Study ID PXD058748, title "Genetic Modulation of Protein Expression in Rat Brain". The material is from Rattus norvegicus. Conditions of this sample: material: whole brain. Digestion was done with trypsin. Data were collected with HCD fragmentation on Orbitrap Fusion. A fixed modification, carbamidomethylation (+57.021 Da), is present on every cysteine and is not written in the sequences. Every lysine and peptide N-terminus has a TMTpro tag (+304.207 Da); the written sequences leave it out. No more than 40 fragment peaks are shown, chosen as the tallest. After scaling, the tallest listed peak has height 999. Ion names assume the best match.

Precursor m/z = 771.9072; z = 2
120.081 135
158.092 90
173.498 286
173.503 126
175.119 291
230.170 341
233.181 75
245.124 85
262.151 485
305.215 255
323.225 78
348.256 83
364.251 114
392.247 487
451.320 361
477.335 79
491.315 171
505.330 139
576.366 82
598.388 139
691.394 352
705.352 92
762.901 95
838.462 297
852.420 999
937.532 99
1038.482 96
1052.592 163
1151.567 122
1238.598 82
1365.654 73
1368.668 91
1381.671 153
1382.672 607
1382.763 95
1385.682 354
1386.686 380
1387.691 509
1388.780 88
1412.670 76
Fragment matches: 120.081 -> imm(F), 158.092 -> y1-NH3, 175.119 -> y1, 245.124 -> y2-NH3, 262.151 -> y2, 305.215 -> cleaved tag, 364.251 -> a1, 392.247 -> b1, 477.335 -> a2, 505.330 -> b2, 576.366 -> b3, 691.394 -> b4, 705.352 -> y7, 762.901 -> p-H2O++, 838.462 -> b5, 852.420 -> y8, 937.532 -> b6, 1038.482 -> y10, 1151.567 -> y11
Best hit: SIADFVSGAESR, 99%
PTMs: only the fixed ones
Precursor error: -0.8 ppm
Residues whose order the peaks leave open: S7-E10